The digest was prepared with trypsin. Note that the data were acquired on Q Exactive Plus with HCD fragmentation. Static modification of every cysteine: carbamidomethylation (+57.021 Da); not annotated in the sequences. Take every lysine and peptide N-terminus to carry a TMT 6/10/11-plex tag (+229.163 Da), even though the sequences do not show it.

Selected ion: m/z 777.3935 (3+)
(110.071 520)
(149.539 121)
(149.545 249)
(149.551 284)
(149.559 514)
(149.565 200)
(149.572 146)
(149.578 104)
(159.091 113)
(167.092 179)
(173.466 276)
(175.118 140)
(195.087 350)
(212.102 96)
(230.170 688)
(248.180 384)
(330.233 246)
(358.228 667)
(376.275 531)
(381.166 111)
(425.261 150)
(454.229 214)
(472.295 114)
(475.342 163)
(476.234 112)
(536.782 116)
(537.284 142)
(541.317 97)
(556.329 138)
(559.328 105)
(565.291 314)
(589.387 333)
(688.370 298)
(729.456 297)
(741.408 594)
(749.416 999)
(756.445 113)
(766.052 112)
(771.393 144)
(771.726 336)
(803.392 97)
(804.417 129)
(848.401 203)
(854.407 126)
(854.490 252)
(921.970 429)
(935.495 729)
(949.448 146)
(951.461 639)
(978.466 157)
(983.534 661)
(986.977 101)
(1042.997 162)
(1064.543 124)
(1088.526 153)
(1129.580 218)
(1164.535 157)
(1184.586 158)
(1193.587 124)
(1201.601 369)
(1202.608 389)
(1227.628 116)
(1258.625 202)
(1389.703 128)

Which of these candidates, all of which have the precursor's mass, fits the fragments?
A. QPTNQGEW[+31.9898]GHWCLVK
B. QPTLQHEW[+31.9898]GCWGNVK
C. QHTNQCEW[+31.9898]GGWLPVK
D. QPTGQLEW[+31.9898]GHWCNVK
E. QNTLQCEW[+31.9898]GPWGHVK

D, that is, QPTGQLEW[+31.9898]GHWCNVK. Matching b and y ions: 5 for A, 6 for B, 4 for C, 16 for D and 5 for E.

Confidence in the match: 90%
Matched peaks: 110.071 [Imm-H] | 159.091 [Imm-W] | 167.092 [internal GH-CO] | 195.087 [internal GH] | 230.170 [cleaved tag] | 330.233 [a1] | 358.228 [b1] | 376.275 [y1] | 381.166 [internal GHW] | 475.342 [y2] | 536.782 [y6^2] | 537.284 [y6^2 M+1] | 556.329 [b3] | 565.291 [y7^2] | 589.387 [y3] | 741.408 [b5] | 749.416 [y4] | 771.393 [precursor-H2O^3] | 771.726 [precursor-NH3^3] | 854.490 [b6] | 935.495 [y5] | 978.466 [y14-NH3^2] | 983.534 [b7] | 986.977 [y14^2] | 1129.580 [y7] | 1184.586 [b8-NH3] | 1201.601 [b8] | 1202.608 [b8 M+1] | 1258.625 [b9]